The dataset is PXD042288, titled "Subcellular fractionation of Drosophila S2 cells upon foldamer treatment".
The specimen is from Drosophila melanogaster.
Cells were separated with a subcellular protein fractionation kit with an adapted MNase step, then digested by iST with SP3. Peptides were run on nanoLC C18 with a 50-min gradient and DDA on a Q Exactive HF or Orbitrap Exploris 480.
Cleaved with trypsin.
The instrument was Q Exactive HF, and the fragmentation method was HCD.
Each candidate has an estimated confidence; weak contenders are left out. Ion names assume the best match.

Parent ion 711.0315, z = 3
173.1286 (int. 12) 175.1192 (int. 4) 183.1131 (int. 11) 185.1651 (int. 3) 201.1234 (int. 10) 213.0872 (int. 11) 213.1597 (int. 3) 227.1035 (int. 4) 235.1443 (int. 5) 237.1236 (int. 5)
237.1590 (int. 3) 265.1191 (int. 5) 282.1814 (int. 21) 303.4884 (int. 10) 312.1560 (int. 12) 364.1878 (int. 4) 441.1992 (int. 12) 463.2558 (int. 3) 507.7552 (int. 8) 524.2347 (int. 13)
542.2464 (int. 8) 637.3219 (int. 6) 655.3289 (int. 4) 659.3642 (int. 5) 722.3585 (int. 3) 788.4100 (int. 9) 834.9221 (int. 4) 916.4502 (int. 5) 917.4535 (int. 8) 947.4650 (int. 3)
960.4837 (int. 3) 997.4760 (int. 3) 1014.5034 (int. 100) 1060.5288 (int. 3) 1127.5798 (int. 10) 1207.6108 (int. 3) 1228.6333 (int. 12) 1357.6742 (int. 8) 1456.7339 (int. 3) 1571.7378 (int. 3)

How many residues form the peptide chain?
The peptide is 18 residues long.

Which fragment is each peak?
173.1286: a2
175.1192: y1
183.1131: b2-H2O
201.1234: b2
213.0872: PD internal
227.1035: PE internal
282.1814: b3-H2O
312.1560: PDV internal
364.1878: TVY internal
441.1992: PDVE internal
463.2558: b4
507.7552: y8(2+)
542.2464: PDVET internal
655.3289: PDVETI internal
659.3642: y5
788.4100: y6
834.9221: y14(2+)
916.4502: y15(2+)
917.4535: y7
997.4760: y8-NH3
1014.5034: y8
1127.5798: y9
1228.6333: y10
1357.6742: y11
1456.7339: y12

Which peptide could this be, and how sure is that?
VTVYPDVETIPEEFSHIR (99%)

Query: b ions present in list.
b2 and b4.

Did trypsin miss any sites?
No, none.

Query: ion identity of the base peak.
Assignment for m/z 1014.5034: y8, i.e. the last 8 residues (PEEFSHIR), charge 1+.

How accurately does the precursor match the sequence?
Calculated m/z 711.0284 implies an error of +4.4 ppm.